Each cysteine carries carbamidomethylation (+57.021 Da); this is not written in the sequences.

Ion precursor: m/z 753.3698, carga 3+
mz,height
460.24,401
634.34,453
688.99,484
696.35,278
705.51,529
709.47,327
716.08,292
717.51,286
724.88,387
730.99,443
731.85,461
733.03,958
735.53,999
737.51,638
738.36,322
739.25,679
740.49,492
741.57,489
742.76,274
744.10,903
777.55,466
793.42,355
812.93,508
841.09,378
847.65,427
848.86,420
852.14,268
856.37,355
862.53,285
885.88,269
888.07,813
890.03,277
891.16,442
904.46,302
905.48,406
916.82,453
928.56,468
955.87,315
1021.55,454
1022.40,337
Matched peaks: none made
Best candidate: unassigned
Precursor neutral mass: 2257.088 Da

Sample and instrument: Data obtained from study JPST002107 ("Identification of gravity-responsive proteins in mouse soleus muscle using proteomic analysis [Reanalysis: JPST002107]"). The sample material stems from Mus musculus. Conditions of this sample: strain: C57BL/6J; material: soleus muscle; treatment: hindlimb unloading. Proteolytic enzyme: trypsin. Run on LTQ Orbitrap Elite. Low-resolution MS/MS; allow 0.5 m/z on fragment masses.